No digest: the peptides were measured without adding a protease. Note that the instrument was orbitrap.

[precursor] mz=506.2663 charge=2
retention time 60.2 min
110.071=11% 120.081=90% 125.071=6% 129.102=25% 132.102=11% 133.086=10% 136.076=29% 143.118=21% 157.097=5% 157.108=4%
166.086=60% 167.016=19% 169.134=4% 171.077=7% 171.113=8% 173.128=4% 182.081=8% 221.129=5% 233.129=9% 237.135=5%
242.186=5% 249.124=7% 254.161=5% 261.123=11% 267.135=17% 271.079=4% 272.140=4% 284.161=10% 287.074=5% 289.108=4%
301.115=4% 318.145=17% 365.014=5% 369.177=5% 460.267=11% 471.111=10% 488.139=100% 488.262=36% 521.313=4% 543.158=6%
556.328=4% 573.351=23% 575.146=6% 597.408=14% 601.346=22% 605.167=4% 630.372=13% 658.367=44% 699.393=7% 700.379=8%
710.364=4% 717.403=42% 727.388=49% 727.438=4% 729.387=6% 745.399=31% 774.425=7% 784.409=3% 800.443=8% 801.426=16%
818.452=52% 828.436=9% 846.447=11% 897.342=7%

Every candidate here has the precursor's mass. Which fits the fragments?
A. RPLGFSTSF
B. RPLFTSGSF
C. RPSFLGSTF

Select C (RPSFLGSTF). Matching the b and y ions to the spectrum gives 4 for A, 3 for B and 8 for C.

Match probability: 0.99
Assignments: 120.081 = immonium F, 166.086 = y1, 237.135 = b2-NH3, 249.124 = y2-H2O, 254.161 = b2, 267.135 = y2, 460.267 = a4, 488.262 = b4, 573.351 = a5, 601.346 = b5, 630.372 = a6, 658.367 = b6, 717.403 = a7, 727.388 = b7-H2O, 745.399 = b7, 818.452 = a8, 828.436 = b8-H2O, 846.447 = b8